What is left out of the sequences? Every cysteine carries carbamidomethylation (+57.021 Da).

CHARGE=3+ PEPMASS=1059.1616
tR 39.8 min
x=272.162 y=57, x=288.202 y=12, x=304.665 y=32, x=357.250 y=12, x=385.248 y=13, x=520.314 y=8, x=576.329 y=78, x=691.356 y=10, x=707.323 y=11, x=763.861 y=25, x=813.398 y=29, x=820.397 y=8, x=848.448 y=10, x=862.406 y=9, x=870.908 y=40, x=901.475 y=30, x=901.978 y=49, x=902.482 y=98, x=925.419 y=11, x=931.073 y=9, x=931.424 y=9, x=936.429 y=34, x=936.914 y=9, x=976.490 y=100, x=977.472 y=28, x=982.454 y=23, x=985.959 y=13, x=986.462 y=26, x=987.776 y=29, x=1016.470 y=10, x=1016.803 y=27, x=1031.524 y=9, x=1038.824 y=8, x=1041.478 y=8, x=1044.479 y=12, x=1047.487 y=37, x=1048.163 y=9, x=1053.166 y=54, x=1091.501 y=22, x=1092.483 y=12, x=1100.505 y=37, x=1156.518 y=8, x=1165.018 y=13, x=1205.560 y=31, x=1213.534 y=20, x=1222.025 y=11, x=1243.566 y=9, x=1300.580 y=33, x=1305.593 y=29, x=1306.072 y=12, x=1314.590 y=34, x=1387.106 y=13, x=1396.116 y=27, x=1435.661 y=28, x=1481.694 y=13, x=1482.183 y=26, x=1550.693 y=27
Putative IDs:
#1 TLGLYGKDQQEAALVDMVNDGVEDLRCK with a calcium ion in place of two protons (+37.947 Da) (unlocalised)	high, 90%
Observed mass: 3174.463 Da
Fragment assignments:
576.33  y4
691.36  y5
820.40  y6
1091.50  y9
1205.56  y10
1435.66  y12
1550.69  y13
1222.03  y21 2+
1314.59  y23 2+
1396.12  y24 2+
272.16  b3
385.25  b4
848.45  b8
707.32  b13 2+
763.86  b14 2+
813.40  b15 2+
870.91  b16 2+
936.43  b17 2+
985.96  b18 2+
1100.51  b20 2+
1300.58  b24 2+
1213.53  y21-NH3 2+
1305.59  y23-H2O 2+
1306.07  y23-NH3 2+
1387.11  y24-H2O 2+
862.41  b16-NH3 2+
357.25  a4
1053.17  p-H2O 3+
986.46  b18 2+ isotope

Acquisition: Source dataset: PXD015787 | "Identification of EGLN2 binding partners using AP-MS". The material is from Homo sapiens. The proteins were cleaved with trypsin. Acquisition details: instrument Q Exactive, fragmentation HCD.